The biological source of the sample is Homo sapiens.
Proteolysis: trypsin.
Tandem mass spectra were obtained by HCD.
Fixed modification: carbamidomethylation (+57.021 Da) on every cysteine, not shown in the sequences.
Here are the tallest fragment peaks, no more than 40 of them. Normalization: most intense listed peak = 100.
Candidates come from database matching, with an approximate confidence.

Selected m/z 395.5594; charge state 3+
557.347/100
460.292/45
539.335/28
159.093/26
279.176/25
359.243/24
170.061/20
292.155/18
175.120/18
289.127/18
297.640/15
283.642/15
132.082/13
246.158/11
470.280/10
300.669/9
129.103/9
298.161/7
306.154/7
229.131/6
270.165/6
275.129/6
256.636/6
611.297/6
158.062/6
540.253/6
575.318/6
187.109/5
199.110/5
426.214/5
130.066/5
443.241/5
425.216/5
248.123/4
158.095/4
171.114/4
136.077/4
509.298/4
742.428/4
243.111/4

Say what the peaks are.
175.120 y1 +R, 246.158 y2 +A, 359.243 y3 +L, 460.292 y4 +T, 557.347 y5 +P, 279.176 y5²⁺, 742.428 y7 +NA, 158.095 b2²⁺ +WK, 443.241 b3 +Q, 229.131 y2-NH3, 539.335 y5-H2O, 298.161 b2-NH3, 426.214 b3-NH3, 611.297 b5-NH3, 306.154 b5-NH3²⁺, 171.114 int. PT-CO, 199.110 int. PT, 243.111 int. QN, 159.093 imm. W

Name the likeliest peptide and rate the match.
WKQNAPTLAR
Confidence in the match: confident, 99%